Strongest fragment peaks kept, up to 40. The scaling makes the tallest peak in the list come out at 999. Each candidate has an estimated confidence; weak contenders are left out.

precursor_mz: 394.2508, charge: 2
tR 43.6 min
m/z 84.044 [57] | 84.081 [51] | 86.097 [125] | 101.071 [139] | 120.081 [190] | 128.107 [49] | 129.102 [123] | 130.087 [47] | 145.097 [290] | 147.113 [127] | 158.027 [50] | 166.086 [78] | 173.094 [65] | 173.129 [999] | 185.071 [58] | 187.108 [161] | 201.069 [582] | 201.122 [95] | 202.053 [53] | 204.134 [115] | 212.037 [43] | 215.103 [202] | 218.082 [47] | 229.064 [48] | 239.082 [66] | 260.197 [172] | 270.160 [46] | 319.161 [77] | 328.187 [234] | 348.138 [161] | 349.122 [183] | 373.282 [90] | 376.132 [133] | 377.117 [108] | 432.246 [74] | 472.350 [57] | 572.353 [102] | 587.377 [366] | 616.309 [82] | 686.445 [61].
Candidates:
1. TVDVLLK (prob. 99%)
PTMs: none; Molecular formula: C36H66N8O11; Matched intensity: 44%; Backbone bonds with an ion: 6 of 6; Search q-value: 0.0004; From protein: TATA-binding protein-associated factor 172 (BTAF1, O14981); Organism: Homo sapiens; Observed mass: 786.487 Da; Order not fixed by the main ion series: none
Peak assignments: 84.081 is immonium K-NH3; 86.097 is immonium L/I; 129.102 is y1-H2O; 130.087 is y1-NH3; 147.113 is y1; 173.129 is a2; 201.122 is b2; 260.197 is y2; 328.187 is DVL internal; 373.282 is y3; 472.350 is y4; 587.377 is y5; 686.445 is y6

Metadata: The material is from Homo sapiens. SILAC HAP1 lysates (RIPA, 500 mM NaCl, sonication) pooled 1:1:1, acetone precipitated, trypsin digested; diGly antibody or TiO2 enrichment, SCX fractionation, StageTips; nanoLC C18 55 cm, DDA top15 HCD on Orbitrap. Conditions of this sample: strain: HAP1; material: cells; dose: 5 µM; time: 4 hours; extract: diGly (ubiquitin remnant) peptide enrichment. Protein cleavage by trypsin. Fragmentation was carried out by HCD, with Q Exactive Plus as the instrument.